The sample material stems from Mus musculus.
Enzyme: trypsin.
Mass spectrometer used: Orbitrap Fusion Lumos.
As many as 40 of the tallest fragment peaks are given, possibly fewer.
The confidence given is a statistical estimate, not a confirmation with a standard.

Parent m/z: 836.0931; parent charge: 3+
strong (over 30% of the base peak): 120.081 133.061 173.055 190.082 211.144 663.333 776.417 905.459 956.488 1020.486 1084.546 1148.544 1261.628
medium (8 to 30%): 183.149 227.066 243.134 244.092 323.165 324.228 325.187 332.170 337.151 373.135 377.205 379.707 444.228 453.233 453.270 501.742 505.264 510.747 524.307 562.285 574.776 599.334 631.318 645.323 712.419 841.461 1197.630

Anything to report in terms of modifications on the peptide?
Yes, the peptide has a TMT 6/10/11-plex tag on the N-terminus and oxidation on M1.

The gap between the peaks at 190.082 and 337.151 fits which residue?
The observed gap, 147.069, agrees with the residue mass of phenylalanine (F), 147.068.

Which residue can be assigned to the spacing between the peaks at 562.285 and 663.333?
Taking the difference yields 101.048, in agreement with threonine (T), residue mass 101.048.

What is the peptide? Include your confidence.
#1 (tmt)-M(ox)QGTLEDQIISANPLLEAFGN | 0.99

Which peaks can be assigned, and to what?
b8 at 1148.544 | b5 at 776.417 | b4 at 663.333 | b6 at 905.459 | F immonium at 120.081 | y1 at 133.061 | b7 at 1020.486 | y2-NH3 at 173.055 | y2 at 190.082 | b9 at 1261.628 | PL internal at 211.144 | y9-H2O at 956.488 | b8-CH4SO at 1084.546 | DQ internal at 244.092 | PLLE internal at 453.270 | LE internal at 243.134 | PL-CO internal at 183.149 | b4-H2O at 645.323 | b6-CH4SO at 841.461 | PLL internal at 324.228 | y3 at 337.151 | b5-CH4SO at 712.419 | b3 at 562.285 | PLLEA internal at 524.307 | NPL internal at 325.187 | b9-CH4SO at 1197.630 | b2 at 505.264 | b4-CH4SO at 599.334 | b1 at 377.205 | EDQ internal at 373.135